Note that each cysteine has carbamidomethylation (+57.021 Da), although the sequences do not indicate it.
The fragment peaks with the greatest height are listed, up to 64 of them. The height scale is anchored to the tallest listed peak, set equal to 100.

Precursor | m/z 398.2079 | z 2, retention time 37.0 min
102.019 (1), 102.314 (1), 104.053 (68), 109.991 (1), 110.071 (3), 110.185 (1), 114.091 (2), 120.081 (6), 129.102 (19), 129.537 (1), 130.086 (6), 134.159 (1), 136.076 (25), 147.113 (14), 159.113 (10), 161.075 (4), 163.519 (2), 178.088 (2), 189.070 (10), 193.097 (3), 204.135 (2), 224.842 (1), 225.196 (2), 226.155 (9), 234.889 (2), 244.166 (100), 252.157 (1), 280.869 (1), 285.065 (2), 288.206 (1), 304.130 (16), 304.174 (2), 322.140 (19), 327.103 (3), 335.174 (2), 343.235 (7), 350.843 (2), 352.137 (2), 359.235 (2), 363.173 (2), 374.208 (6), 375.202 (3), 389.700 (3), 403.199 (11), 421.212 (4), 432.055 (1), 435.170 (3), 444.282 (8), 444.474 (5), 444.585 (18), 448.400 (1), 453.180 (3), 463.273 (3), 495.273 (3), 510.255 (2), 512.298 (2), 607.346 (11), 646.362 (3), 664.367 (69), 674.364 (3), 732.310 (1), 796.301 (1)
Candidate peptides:
  MGYTVPK (very strong, 99%)
Modified residues: none
Chemical formula: C36H58N8O10S
Calculated mass: 794.3997 Da
Protein match: Glycine N-acyltransferase-like protein 2 (GLYATL2, Q8WU03)
Taxon: Homo sapiens
Precursor neutral mass: 794.401 Da
Residues the ladder does not order: none
Interpreted peaks:
- Imm-M, 104.053
- y1-H2O, 129.102
- y1-NH3, 130.086
- Imm-Y, 136.076
- y1, 147.113
- a2, 161.075
- b2, 189.070
- y2-H2O, 226.155
- y2, 244.166
- int(GYT-H2O), 304.130
- y5++, 304.174
- int(GYT), 322.140
- y3, 343.235
- b3, 352.137
- int(GYTV), 421.212
- b4-H2O, 435.170
- y4, 444.282
- b4, 453.180
- y5, 607.346
- y6-H2O, 646.362
- y6, 664.367

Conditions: This sample is of Homo sapiens origin. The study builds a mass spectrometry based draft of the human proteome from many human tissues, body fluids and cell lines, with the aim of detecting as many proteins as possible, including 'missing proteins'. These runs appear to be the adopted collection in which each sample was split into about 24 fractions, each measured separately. Proteolytic enzyme: trypsin. Spectra were acquired by HCD fragmentation.